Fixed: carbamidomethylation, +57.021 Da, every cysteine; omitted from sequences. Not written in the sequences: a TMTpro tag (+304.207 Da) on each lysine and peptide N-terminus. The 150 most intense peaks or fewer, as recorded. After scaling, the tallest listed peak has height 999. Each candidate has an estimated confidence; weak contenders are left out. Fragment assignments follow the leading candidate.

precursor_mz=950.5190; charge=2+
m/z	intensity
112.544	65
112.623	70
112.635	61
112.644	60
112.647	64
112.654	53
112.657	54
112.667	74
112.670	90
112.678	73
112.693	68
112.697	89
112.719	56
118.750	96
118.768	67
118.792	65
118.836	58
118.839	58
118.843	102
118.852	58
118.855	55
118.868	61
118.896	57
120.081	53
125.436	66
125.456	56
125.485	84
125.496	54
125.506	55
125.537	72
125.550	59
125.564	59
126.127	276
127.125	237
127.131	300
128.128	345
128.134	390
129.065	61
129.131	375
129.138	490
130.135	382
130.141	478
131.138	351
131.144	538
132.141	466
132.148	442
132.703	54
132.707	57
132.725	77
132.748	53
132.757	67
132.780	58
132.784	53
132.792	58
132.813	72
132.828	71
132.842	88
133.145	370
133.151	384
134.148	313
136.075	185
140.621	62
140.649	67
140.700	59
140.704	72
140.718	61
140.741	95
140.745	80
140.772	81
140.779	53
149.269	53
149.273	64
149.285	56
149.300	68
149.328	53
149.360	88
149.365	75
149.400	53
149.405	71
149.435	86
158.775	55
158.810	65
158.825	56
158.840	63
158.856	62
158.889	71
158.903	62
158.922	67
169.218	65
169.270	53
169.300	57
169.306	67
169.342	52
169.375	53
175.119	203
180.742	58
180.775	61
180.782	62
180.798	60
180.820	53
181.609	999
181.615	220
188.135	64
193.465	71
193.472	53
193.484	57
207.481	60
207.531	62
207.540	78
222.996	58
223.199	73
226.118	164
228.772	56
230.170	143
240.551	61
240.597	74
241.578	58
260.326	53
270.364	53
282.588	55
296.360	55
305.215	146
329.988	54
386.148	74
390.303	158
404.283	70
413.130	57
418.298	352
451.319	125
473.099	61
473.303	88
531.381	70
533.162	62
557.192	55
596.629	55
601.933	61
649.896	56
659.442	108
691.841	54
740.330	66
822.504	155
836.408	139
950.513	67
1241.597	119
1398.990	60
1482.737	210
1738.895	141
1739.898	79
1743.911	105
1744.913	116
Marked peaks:
131.144 → reporter
129.138 → reporter
130.141 → reporter
132.141 → reporter
132.148 → reporter
128.134 → reporter
133.151 → reporter
130.135 → reporter
129.131 → reporter
133.145 → reporter
418.298 → b1
131.138 → reporter
128.128 → reporter
134.148 → reporter
127.131 → reporter
126.127 → reporter
127.125 → reporter
1482.737 → y11
175.119 → y1
136.075 → imm. Y
390.303 → a1
822.504 → b4
305.215 → intact tag
836.408 → y6
1241.597 → y9
659.442 → b3
531.381 → b2
950.513 → parent++
Putative IDs:
#1 ILQYLECPQYLR - 98%
Mods: only the fixed ones | Formula: C81[13C]7H139N19[15N]2O23S | Theoretical neutral mass: 1899.0249 Da | Mass error: -0.8 ppm | Share of listed intensity explained: 46% | Bonds covered: 6 of 11 | From protein: 28S rRNA (uridine-N(3))-methyltransferase (SPOUT1, Q5T280) | Residues: 145-156 | Protein's organism: Homo sapiens

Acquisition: The origin of the sample is Homo sapiens. Sample conditions: material: Merkel cell carcinoma cells. Enzyme used for proteolysis: trypsin. Spectra were acquired by HCD fragmentation; the instrument was Orbitrap Eclipse.